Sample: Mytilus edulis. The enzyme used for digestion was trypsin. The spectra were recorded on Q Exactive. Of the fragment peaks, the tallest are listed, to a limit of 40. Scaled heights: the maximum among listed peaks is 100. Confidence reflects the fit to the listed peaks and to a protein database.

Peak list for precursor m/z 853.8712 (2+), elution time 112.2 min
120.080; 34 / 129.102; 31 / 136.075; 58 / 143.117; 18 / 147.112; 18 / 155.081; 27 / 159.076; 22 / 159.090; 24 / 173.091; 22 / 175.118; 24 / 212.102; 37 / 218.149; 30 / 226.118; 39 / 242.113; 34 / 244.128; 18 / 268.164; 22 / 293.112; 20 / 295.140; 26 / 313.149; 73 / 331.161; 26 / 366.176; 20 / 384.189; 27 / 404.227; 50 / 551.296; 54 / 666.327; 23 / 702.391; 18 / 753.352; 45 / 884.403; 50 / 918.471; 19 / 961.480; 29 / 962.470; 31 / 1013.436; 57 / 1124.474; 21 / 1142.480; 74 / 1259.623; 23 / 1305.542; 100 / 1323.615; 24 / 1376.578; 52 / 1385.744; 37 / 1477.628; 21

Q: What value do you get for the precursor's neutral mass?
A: Take the m/z, subtract 1.00728, multiply what remains by 2, and you get 1705.728 Da.

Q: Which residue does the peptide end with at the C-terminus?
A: Residue: lysine (K).

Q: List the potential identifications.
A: ASATAYEEMSDFWAK
Estimated confidence: 99%

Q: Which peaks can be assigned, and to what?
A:
- y1, 147.112
- y2, 218.149
- y3, 404.227
- y4, 551.296
- y5, 666.327
- y6, 753.352
- y7, 884.403
- y8, 1013.436
- y9, 1142.480
- y10, 1305.542
- y11, 1376.578
- y12, 1477.628
- b2, 159.076
- b4, 331.161
- y1-H2O, 129.102
- y9-H2O, 1124.474
- b3-H2O, 212.102
- b4-H2O, 313.149
- b5-H2O, 384.189
- internal-AT-H2O, 155.081
- internal-AT, 173.091
- internal-ATA-H2O, 226.118
- internal-ATA, 244.128
- internal-YE, 293.112
- F immonium, 120.080
- Y immonium, 136.075
- W immonium, 159.090

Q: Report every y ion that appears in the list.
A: y1, y2, y3, y4, y5, y6, y7, y8, y9, y10, y11 and y12.

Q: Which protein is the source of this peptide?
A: SDHC (MEDL_22697, A0A8S3RNN9), residues 2 to 16.

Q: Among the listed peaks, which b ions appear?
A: b2 and b4.